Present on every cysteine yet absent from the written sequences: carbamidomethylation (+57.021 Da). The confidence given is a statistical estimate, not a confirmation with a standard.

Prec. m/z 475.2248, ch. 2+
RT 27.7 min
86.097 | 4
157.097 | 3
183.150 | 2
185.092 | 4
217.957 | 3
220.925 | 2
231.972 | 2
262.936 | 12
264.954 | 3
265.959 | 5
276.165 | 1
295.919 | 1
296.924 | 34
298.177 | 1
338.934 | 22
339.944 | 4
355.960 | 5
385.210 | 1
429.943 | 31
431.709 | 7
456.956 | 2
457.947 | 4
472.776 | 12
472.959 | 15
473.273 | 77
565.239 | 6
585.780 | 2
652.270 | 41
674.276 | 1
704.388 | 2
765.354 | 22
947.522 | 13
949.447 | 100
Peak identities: 276.165 y2 | 565.239 y4 | 652.270 y5 | 765.354 y6 | 431.709 y7++ | 185.092 b2 | 298.177 b3 | 385.210 b4 | 674.276 b6 | 157.097 a2 | 86.097 imm. L/I
Top candidate: SPISCETR (confidence 99%)
PTMs: only the fixed ones | Molecular formula: C37H64N12O15S | Calculated mass: 948.4335 Da | Share of listed intensity explained: 21% | Neutral mass: 948.435 Da | Residues the ladder does not order: C5-E6, T7-R8

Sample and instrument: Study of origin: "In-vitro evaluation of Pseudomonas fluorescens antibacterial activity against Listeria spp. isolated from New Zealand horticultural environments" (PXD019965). The biological source of the sample is Pseudomonas fluorescens. Conditions of this sample: material: cells; medium: BHI broth; time: 24 h growth; extract: whole-cell lysate, tryptic digest. Peptides were produced with trypsin as the protease. The mass spectrometer was TripleTOF 6600.